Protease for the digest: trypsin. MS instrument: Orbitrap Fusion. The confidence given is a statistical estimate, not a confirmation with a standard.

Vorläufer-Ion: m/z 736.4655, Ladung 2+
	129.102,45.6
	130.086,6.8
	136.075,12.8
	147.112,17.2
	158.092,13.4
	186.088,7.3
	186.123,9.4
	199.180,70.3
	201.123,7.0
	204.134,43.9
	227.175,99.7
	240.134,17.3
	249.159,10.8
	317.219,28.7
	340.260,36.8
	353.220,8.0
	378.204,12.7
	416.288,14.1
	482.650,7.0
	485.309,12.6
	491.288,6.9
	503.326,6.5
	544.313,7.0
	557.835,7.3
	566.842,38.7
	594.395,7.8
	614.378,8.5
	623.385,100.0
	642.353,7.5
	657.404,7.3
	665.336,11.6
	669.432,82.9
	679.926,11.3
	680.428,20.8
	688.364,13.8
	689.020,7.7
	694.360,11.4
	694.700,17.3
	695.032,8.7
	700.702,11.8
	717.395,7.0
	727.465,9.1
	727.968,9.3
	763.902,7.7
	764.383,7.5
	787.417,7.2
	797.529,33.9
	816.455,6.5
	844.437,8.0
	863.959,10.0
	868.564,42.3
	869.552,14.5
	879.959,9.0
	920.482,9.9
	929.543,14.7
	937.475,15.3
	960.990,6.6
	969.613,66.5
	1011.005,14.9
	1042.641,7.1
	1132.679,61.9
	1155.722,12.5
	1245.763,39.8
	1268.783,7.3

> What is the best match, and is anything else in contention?
IIIYTAKPGVVIGK
ID confidence: 99%
Other possibilities: -

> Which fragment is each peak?
y1 at 147.112, y2 at 204.134, y3 at 317.219, y4 at 416.288, y7 at 669.432, y8 at 797.529, y9 at 868.564, y10 at 969.613, y10(2+) at 485.309, y11 at 1132.679, y11(2+) at 566.842, y12 at 1245.763, y12(2+) at 623.385, y13(2+) at 679.926, b2 at 227.175, b3 at 340.260, b4 at 503.326, b11 at 1155.722, y1-H2O at 129.102, y1-NH3 at 130.086, y2-H2O at 186.123, y11-H2O(2+) at 557.835, y12-H2O(2+) at 614.378, b6-H2O at 657.404, a2 at 199.180, precursor-H2O(2+) at 727.465, internal PGVV at 353.220, internal IYT at 378.204, internal IIYT at 491.288, imm Y at 136.075, precursor-H2O(2+) iso1 at 727.968

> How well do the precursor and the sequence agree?
theoretical_mz=736.4660; error=-0.6 ppm.

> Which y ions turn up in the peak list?
y1, y2, y3, y4, y7, y8, y9, y10, y11, y12 and y13.

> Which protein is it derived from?
Small ribosomal subunit protein uS3 (rpsC, A0A3E2V8G9, Enterocloster citroniae), residues 65 to 78.